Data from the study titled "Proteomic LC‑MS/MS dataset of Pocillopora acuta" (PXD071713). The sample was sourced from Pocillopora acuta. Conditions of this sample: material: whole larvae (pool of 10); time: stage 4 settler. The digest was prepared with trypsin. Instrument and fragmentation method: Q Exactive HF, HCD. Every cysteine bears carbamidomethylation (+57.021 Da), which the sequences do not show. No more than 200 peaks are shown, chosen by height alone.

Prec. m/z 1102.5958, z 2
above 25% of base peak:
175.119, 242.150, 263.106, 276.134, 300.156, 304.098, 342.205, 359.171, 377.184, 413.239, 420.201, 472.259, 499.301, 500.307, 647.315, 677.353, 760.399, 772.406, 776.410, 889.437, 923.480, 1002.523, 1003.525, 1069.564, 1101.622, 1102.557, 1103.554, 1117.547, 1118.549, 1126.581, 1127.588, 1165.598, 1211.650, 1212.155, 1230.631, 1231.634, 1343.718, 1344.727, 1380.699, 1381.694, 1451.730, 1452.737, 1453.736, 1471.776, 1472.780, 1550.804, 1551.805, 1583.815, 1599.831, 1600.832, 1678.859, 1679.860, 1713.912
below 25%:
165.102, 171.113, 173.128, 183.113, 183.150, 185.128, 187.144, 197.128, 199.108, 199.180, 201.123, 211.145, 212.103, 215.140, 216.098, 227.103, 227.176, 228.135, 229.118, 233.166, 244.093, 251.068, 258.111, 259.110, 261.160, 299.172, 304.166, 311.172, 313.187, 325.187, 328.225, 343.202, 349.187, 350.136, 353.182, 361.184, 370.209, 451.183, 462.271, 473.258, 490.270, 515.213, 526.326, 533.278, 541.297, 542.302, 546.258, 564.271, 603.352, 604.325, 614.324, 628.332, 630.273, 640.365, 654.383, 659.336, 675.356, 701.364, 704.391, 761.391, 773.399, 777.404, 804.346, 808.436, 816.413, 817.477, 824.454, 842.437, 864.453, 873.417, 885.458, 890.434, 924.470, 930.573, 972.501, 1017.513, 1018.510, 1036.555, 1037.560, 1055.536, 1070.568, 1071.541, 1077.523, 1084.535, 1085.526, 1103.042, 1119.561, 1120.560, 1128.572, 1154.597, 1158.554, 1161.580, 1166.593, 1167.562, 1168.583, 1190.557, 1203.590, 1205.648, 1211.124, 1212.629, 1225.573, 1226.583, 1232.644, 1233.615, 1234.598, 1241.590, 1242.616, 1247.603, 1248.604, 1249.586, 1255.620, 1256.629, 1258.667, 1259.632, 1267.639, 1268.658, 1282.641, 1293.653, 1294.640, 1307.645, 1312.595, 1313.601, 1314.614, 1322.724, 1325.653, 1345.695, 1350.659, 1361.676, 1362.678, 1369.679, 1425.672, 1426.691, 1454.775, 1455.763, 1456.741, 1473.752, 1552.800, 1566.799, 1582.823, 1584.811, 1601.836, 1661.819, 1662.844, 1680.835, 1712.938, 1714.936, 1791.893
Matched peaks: [(175.12, "y(1)"), (420.20, "y(4)"), (533.28, "y(5)"), (604.33, "y(6)"), (675.36, "y(7)"), (776.41, "y(8)"), (923.48, "y(9)"), (1036.56, "y(10)"), (1165.60, "y(11)"), (1293.65, "y(12)"), (1380.70, "y(13)"), (1451.73, "y(14)"), (1550.80, "y(15)"), (1678.86, "y(16)"), (229.12, "b(2)"), (342.21, "b(3)"), (413.24, "b(4)"), (526.33, "b(5)"), (654.38, "b(6)"), (1600.83, "b(15)"), (1661.82, "y(16)-NH3"), (1582.82, "b(15)-H2O"), (1583.82, "b(15)-NH3"), (201.12, "a(2)"), (228.14, "internal IGG"), (242.15, "internal AIG"), (299.17, "internal QVA"), (300.16, "internal DLA"), (313.19, "internal ALQ"), (359.17, "internal IGGM"), (1037.56, "y(10) iso1"), (1166.59, "y(11) iso1"), (1381.69, "y(13) iso1"), (1452.74, "y(14) iso1"), (1453.74, "y(14) iso2"), (1551.81, "y(15) iso1"), (1552.80, "y(15) iso2"), (1584.81, "b(15)-NH3 iso1"), (1601.84, "b(15) iso1"), (1679.86, "y(16) iso1")]
Shortlist:
  IDLALQVASQELFTAAIGGMR [secure]
Mass error: +4.5 ppm
Explained intensity: 27%
Neutral mass: 2203.177 Da
Residues whose order the peaks leave open: I1-D2, G18-M20